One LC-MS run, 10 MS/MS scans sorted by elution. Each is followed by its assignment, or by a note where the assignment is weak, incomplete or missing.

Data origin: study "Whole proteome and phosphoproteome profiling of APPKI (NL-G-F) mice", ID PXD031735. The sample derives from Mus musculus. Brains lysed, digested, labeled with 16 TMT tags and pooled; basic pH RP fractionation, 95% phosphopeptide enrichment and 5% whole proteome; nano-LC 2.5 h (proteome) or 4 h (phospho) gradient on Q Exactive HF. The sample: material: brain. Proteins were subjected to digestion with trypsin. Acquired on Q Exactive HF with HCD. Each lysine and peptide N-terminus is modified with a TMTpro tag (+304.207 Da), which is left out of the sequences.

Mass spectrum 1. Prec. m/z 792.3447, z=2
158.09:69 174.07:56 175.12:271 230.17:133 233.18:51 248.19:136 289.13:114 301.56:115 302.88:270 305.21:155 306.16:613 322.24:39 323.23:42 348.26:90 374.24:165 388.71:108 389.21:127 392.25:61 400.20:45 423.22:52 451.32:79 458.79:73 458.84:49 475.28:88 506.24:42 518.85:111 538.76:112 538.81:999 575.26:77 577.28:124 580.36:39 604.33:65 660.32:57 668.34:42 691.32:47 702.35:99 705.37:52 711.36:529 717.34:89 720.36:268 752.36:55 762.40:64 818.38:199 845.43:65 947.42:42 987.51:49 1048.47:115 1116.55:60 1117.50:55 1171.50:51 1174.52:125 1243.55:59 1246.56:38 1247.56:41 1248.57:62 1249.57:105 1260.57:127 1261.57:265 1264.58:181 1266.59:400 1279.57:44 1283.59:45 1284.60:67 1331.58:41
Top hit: ST[+79.9663]ETGM[+15.9949]AAEMR
Match confidence: 0.60
Next best: S[+79.9663]TETGM[+15.9949]AAEMR (confidence 0.20); STET[+79.9663]GM[+15.9949]AAEMR (confidence 0.20)
Too few site-determining ions to place the modification firmly.
Taxon: Mus musculus
Interpreted peaks (first sequence): y1-NH3+ 158.09 | y1+ 175.12 | y2-NH3+ 289.13 | whole tag 305.21 | y2+ 306.16 | b1+ 392.25 | b2-H3PO4+ 475.28 | y4+ 506.24 | y5+ 577.28 | b3-H3PO4+ 604.33 | y6-CH4SO+ 660.32 | b4-H3PO4+ 705.37 | y7-CH4SO+ 717.34 | b5-H3PO4+ 762.40 | y8-CH4SO+ 818.38 | y9-CH4SO+ 947.42

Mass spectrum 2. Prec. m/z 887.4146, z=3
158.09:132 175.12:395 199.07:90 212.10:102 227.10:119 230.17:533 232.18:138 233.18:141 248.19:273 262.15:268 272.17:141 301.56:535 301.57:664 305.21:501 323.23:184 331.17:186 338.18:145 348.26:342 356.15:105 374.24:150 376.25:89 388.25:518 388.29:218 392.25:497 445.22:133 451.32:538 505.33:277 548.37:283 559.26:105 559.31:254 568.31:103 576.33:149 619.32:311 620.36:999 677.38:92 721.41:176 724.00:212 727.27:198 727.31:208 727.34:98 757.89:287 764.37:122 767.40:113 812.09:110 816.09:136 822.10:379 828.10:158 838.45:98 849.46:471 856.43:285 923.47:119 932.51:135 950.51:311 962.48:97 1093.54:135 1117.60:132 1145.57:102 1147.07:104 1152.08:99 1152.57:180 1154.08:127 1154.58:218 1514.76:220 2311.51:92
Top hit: SIDTQT[+79.9663]PGGADKGSNNS[+79.9663]SR
Match confidence: 0.70
Next best: SIDTQTPGGADKGS[+79.9663]NNS[+79.9663]SR (confidence 0.20); SIDTQT[+79.9663]PGGADKGSNNSS[+79.9663]R (confidence 0.10)
Too few site-determining ions to place the modification firmly.
Taxon: Mus musculus
Interpreted peaks (first sequence): y1-NH3+ 158.09 | y1+ 175.12 | int. PGG 212.10 | y2+ 262.15 | whole tag 305.21 | y3-H3PO4+ 331.17 | b1+ 392.25 | y4-H3PO4+ 445.22 | b2+ 505.33 | y5-H3PO4+ 559.26 | y8-H3PO4++ 568.31 | b3+ 620.36 | b4+ 721.41 | b5+ 849.46 | b6-H3PO4+ 932.51

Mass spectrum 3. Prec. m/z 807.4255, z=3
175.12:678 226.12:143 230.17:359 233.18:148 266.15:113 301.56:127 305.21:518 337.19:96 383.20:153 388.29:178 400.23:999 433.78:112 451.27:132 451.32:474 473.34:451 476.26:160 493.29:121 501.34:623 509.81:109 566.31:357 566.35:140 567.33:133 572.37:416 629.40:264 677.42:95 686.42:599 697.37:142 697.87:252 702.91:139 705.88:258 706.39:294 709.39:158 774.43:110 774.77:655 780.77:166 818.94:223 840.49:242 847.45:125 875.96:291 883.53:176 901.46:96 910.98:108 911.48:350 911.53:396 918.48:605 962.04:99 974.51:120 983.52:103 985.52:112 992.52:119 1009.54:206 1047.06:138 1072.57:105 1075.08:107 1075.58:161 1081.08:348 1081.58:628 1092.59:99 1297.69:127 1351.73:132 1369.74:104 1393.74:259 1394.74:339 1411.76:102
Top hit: unassigned

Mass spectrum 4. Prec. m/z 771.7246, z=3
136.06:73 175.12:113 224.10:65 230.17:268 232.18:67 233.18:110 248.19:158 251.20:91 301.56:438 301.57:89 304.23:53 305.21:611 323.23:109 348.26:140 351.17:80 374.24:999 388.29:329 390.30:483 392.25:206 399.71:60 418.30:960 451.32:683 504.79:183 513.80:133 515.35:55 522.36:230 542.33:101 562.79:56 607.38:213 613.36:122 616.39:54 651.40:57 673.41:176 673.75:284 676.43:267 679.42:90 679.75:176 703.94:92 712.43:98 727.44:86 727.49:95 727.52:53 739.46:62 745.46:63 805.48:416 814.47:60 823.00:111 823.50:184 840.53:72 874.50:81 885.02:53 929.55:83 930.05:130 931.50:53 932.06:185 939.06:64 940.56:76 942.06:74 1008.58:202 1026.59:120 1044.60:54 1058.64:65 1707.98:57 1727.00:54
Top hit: none found

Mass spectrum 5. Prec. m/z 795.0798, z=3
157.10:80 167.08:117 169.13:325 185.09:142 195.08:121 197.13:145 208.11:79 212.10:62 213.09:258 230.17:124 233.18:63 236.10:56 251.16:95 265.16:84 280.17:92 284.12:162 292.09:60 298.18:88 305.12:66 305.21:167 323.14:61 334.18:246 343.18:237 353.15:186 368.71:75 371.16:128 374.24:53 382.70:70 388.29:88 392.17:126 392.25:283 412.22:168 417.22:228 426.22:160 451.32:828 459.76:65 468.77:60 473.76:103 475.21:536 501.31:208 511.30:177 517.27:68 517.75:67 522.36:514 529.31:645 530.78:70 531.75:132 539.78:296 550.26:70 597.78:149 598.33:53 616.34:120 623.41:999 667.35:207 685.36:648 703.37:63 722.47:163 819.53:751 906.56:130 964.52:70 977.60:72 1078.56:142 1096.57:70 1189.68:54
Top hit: SHSS[+79.9663]PSLNPDASPVTAK
Match confidence: 0.90
Next best: SHSSPS[+79.9663]LNPDASPVTAK (confidence 0.05)
Too few site-determining ions to place the modification firmly.
Theoretical neutral mass: 2382.2078 Da | Taxon: Mus musculus
Interpreted peaks (first sequence): int. PS-CO 157.10 | int. PS-H2O 167.08 | int. PV-CO 169.13 | int. PS 185.09 | int. PV 197.13 | int. NP 212.10 | int. PD 213.09 | b2++ 265.16 | int. PSL-H2O 280.17 | int. PDA 284.12 | int. PSL 298.18 | whole tag 305.21 | b4-H3PO4++ 343.18 | int. PDAS 371.16 | b4++ 392.17 | b1+ 392.25 | int. PSLN 412.22 | y1+ 451.32 | b6-H2O++ 475.21 | a2+ 501.31 | b2-H2O+ 511.30 | y2+ 522.36 | b2+ 529.31 | b7-H2O++ 531.75 | b8++ 597.78 | b3-H2O+ 598.33 | b3+ 616.34 | y3+ 623.41 | b4-H3PO4+ 685.36 | y4+ 722.47 | y5+ 819.53 | y6+ 906.56 | y7+ 977.60 | b8-H3PO4+ 1096.57 | y9+ 1189.68

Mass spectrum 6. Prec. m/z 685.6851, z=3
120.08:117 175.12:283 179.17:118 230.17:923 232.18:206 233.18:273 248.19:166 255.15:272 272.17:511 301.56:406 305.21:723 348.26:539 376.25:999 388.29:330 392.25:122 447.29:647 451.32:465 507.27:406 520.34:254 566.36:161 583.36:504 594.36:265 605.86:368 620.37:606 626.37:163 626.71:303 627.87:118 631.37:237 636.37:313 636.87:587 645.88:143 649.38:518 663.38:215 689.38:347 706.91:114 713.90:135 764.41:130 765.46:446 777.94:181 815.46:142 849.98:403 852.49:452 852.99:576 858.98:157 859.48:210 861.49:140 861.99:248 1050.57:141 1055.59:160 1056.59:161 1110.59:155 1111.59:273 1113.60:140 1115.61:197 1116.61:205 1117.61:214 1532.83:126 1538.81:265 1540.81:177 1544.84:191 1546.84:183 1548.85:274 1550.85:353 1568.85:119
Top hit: unidentified

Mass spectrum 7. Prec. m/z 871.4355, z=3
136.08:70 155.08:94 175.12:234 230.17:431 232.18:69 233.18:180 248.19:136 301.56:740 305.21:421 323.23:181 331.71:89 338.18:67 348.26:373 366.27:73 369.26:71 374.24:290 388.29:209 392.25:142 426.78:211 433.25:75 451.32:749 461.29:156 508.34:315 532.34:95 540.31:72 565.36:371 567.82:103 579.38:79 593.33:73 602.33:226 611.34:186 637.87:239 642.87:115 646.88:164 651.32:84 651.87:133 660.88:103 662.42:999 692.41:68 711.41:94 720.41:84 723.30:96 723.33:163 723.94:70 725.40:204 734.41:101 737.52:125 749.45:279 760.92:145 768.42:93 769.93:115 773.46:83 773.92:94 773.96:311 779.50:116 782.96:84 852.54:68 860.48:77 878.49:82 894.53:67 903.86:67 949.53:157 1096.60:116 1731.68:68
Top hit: KDS[+79.9663]GSS[+79.9663]SVFAESPGGK
Match confidence: 0.30
Next best: KDS[+79.9663]GS[+79.9663]SSVFAESPGGK (confidence 0.30); KDS[+79.9663]GSSS[+79.9663]VFAESPGGK (confidence 0.30)
Too few site-determining ions to place the modification firmly.
Taxon: Mus musculus
Interpreted peaks (first sequence): whole tag 305.21 | y4++ 331.71 | b1++ 369.26 | b2++ 426.78 | y1+ 451.32 | b3-H3PO4++ 461.29 | y2+ 508.34 | y3+ 565.36 | y4+ 662.42 | b1+ 737.52 | y5+ 749.45 | b2+ 852.54 | y6-H2O+ 860.48 | y6+ 878.49 | y7+ 949.53 | y8+ 1096.60

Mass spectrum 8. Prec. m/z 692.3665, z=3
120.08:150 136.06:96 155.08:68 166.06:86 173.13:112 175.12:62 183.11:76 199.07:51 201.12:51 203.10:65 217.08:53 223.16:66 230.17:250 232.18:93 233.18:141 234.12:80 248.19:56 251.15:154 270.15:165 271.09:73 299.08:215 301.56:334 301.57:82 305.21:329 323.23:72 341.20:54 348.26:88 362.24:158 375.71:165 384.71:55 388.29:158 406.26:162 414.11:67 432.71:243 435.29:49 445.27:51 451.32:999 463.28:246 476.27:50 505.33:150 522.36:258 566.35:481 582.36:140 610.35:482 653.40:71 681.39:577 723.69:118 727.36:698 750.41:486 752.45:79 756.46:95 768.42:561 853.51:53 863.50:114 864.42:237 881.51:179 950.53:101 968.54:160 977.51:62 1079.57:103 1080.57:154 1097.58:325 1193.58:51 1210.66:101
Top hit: M[+15.9949]FYTFPSIGEMK
Match confidence: 0.65
Next best: none close
Interpreted peaks: immonium F 120.08 | whole tag 305.21 | y4-H2O++ 375.71 | y4++ 384.71 | y1+ 451.32 | y2+ 582.36 | y4-H2O+ 750.41 | y4+ 768.42 | y5-H2O+ 863.50 | y5+ 881.51 | y6-H2O+ 950.53 | y6+ 968.54

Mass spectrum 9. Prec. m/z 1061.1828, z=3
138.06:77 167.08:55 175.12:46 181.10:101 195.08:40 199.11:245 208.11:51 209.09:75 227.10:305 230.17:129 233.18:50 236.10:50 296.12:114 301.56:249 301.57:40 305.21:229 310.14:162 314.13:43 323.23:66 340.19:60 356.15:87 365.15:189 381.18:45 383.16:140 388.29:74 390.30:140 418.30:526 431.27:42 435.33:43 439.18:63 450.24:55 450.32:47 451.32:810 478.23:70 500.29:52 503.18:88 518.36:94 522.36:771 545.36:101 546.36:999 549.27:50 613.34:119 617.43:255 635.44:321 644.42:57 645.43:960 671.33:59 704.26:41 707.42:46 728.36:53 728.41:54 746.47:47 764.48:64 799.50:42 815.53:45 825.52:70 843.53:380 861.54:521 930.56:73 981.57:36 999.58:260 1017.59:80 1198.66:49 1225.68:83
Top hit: LQVPTPEEM[+15.9949]SNLT[+79.9663]PESS[+79.9663]PELAK
Match confidence: 0.65
Next best: LQVPTPEEM[+15.9949]S[+79.9663]NLTPESS[+79.9663]PELAK (confidence 0.25)
Too few site-determining ions to place the modification firmly.
Taxon: Mus musculus
Interpreted peaks (first sequence): int. PT-H2O 181.10 | int. PT 199.11 | int. PE-H2O 209.09 | int. PE 227.10 | int. PES-H2O 296.12 | whole tag 305.21 | int. PES 314.13 | int. PEL 340.19 | int. PEE 356.15 | a1+ 390.30 | b1+ 418.30 | y5++ 431.27 | y1+ 451.32 | int. PEEM[+15.9949] 503.18 | a2+ 518.36 | y2+ 522.36 | b2+ 546.36 | a3+ 617.43 | y3+ 635.44 | b3+ 645.43 | y9++ 671.33 | int. PEEM[+15.9949]SN 704.26 | y4-H2O+ 746.47 | y4+ 764.48 | a5+ 815.53 | b5-H2O+ 825.52 | b5+ 843.53 | y5+ 861.54 | y6-H3PO4+ 930.56 | y7-H3PO4+ 1017.59 | b8+ 1198.66

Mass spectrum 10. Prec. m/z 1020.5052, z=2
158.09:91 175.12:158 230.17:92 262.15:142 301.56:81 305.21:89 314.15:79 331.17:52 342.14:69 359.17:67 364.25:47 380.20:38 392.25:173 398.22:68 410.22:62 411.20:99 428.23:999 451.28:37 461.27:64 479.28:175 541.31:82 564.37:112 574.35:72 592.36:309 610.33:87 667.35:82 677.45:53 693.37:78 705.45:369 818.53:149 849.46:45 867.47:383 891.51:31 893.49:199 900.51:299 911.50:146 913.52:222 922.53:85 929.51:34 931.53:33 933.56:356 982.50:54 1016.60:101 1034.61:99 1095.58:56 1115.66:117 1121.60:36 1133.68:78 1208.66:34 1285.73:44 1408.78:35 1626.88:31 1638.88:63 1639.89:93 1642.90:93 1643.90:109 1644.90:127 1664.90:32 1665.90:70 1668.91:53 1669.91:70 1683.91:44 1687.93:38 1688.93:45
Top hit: SSLLLDTVTS[+79.9663]IPS[+79.9663]SR
Match confidence: 0.70
Next best: SSLLLDTVT[+79.9663]SIPS[+79.9663]SR (confidence 0.20)
Too few site-determining ions to place the modification firmly.
Taxon: Mus musculus
Interpreted peaks (first sequence): y1-NH3+ 158.09 | y1+ 175.12 | y2+ 262.15 | whole tag 305.21 | y3-H3PO4+ 331.17 | a1+ 364.25 | b1+ 392.25 | y4-H3PO4+ 428.23 | a2+ 451.28 | b2-H2O+ 461.27 | b2+ 479.28 | y5-H3PO4+ 541.31 | a3+ 564.37 | b3-H2O+ 574.35 | b3+ 592.36 | a4+ 677.45 | b4+ 705.45 | b5+ 818.53 | b6+ 933.56 | b7-H2O+ 1016.60 | b7+ 1034.61 | b8-H2O+ 1115.66 | b8+ 1133.68